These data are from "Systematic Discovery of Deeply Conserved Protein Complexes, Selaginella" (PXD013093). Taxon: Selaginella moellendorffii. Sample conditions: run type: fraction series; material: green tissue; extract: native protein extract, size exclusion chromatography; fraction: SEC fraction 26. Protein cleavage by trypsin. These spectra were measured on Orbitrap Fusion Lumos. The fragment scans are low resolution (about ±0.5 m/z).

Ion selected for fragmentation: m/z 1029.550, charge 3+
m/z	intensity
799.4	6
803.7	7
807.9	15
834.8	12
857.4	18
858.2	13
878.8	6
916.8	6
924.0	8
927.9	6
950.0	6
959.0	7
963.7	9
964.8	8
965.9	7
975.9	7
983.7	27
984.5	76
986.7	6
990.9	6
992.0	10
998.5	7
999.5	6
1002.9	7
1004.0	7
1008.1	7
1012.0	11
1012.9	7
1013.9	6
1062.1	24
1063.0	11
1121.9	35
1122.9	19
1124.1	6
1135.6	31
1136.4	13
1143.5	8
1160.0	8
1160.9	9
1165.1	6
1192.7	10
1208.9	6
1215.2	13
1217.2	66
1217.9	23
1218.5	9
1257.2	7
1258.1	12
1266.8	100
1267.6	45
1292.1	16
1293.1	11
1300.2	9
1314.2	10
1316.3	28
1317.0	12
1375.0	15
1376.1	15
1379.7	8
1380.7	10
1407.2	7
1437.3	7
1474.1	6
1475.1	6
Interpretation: TLNQVVYFRPPANIVSQNEIVELWEK
Match confidence: 90%
Bond coverage: 6 of 25
Neutral mass: 3085.628 Da
Stretches of unproven order: T1-N3, Q4-Y7, F8-R9, P11-I14, S16-K26
Explained peaks: 807.9 b14++, 857.4 b15++, 983.7 y17++, 1135.6 y19++, 1218.5 b10+, 1379.7 y23++